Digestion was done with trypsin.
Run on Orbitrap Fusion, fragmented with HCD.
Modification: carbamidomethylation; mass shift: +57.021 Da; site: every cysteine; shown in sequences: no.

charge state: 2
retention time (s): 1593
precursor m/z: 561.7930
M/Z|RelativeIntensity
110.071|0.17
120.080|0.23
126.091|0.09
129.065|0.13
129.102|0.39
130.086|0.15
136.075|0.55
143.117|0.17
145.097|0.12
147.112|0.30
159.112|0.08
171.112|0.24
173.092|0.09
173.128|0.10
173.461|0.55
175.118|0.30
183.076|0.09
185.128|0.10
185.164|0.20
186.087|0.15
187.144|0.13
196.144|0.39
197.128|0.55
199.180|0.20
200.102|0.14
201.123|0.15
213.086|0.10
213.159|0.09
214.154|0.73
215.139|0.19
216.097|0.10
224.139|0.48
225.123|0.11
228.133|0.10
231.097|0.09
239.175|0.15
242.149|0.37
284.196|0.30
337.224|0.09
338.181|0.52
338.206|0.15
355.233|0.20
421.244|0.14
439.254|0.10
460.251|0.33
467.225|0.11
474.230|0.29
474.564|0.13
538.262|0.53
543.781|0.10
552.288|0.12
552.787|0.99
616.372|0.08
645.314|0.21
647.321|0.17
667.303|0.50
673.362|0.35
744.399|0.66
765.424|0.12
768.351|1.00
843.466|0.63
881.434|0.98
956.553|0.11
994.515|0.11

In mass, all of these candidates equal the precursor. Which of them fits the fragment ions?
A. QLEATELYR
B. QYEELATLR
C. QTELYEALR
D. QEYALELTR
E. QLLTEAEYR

QLLTEAEYR (E).

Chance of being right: 99%
Explained peaks:
* 175.118 = y1
* 338.181 = y2
* 467.225 = y3
* 538.262 = y4
* 667.303 = y5
* 768.351 = y6
* 881.434 = y7
* 994.515 = y8
* 242.149 = b2
* 355.233 = b3
* 224.139 = b2-H2O
* 225.123 = b2-NH3
* 337.224 = b3-H2O
* 338.206 = b3-NH3
* 439.254 = b4-NH3
* 214.154 = a2
* 552.787 = precursor-H2O++
* 187.144 = LT-CO internal
* 197.128 = LT-H2O internal
* 213.086 = TE-H2O internal
* 215.139 = LT internal
* 231.097 = TE internal
* 136.075 = imm Y